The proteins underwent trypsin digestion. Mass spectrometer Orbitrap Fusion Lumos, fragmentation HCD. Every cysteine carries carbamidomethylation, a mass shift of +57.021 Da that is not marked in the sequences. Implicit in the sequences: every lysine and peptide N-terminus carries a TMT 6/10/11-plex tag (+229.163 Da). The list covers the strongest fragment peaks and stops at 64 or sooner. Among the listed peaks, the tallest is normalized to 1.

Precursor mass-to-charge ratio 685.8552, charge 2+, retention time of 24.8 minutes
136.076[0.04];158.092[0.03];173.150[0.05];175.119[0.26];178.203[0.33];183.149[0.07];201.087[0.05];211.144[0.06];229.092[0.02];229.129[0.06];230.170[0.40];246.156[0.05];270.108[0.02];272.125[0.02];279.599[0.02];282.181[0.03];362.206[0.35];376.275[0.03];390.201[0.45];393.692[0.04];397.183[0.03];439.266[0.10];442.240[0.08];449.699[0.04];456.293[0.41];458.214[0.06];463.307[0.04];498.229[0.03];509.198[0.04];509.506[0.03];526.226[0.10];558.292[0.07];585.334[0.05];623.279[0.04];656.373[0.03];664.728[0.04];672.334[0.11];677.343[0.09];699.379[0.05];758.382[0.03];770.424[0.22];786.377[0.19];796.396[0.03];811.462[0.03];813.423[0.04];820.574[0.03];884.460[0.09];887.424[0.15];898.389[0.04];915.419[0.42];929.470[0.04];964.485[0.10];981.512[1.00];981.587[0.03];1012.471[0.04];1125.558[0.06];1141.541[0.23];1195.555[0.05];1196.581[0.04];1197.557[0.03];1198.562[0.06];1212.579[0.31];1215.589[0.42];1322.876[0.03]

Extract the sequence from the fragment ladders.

The uncharged mass of the precursor at m/z 685.8552 (2+) is 1369.696 Da.

y series, read from the C-terminus, beginning at water plus a proton (19.018):
y1 175.119: +156.101 = R
y2 246.156: +71.037 = A
y4 456.293: +210.137 = a mass that would fit L/I + P
y5 585.334: +129.041 = E
y6 699.379: +114.045 = N
y7 813.423: +114.044 = N
y8 884.460: +71.037 = A
y9 981.512: +97.052 = P
Mass difference, last y ion to MH+: 389.19 = C(+57.02) with the terminal +229.16

The b ladder begins at 1.007 (a proton) and is read from the N-terminus:
b1 390.201: +389.194 = C(+57.02) with the terminal +229.16
b3 558.292: +168.091 = a mass that would fit A + P
b4 672.334: +114.042 = N
b5 786.377: +114.043 = N
b6 915.419: +129.042 = E
b7 1012.471: +97.052 = P
b8 1125.558: +113.087 = L/I
What is left from the last b ion to MH+ less water: 227.13 = a mass that would fit A + R, or L/I + N, or Q + V

This spectrum was matched to CPANNEPIAR, which has a computed mass of 1369.698 Da. These steps cannot tell L from I.

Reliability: high
Labelled peaks: y9 at 981.512, b1 at 390.201, b6 at 915.419, y4 at 456.293, whole tag at 230.170, a1 at 362.206, y1 at 175.119, b5 at 786.377, a6 at 887.424, b4 at 672.334, y9-NH3 at 964.485, int(PANNE) at 526.226, y4-NH3 at 439.266, y8 at 884.460, p-NH3 2+ at 677.343, int(PI-CO) at 183.149, b3 at 558.292, int(PI) at 211.144, y2-NH3 at 229.129, b8 at 1125.558, y6 at 699.379, y2 at 246.156, y5 at 585.334, b7 at 1012.471, b6-NH3 at 898.389, y7 at 813.423, int(PANNEP) at 623.279, y7-NH3 at 796.396, a5 at 758.382, y1-NH3 at 158.092, int(PANN) at 397.183, int(PIA) at 282.181, int(NN) at 229.092